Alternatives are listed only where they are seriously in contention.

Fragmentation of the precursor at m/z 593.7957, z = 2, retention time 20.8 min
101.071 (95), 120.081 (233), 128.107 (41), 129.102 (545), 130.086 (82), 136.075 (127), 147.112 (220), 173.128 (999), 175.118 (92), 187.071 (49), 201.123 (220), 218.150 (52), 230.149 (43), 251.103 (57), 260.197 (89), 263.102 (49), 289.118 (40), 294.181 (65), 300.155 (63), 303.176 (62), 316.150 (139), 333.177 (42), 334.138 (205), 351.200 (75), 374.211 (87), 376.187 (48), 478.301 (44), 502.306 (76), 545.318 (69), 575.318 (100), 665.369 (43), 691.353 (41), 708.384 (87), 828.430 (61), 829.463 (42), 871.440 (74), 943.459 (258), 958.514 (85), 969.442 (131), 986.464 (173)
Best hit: TVDYYK[+43.0058]AGAR (85%)
Formula: C52H79N15O17
Theoretical neutral mass: 1185.5778 Da
Cleavages seen: 7 of 9
Fragment matches: [(175.118, "y1"), (303.176, "y3"), (374.211, "y4"), (545.318, "y5"), (708.384, "y6"), (871.440, "y7"), (986.464, "y8"), (201.123, "b2"), (316.150, "b3"), (691.353, "y6-NH3"), (969.442, "y8-NH3"), (173.128, "a2"), (136.075, "imm Y")]

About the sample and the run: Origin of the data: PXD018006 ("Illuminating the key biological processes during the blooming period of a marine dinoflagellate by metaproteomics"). The sample under study is from Prorocentrum donghaiense. Metaproteomic comparison of field-collected cells of the bloom-forming marine dinoflagellate Prorocentrum donghaiense at non-bloom, mid-bloom and late-bloom stages, asking how high biomass growth is sustained under low CO2 and inorganic nutrients. The deposited runs appear to be high-pH fractions of peptide samples. The sample: material: cells (field phytoplankton); setting: coastal sea, dinoflagellate bloom area; extract: tryptic peptides, high-pH reversed-phase fraction. Digestion enzyme: trypsin. The instrument in this experiment was Q Exactive HF; ions were fragmented by HCD.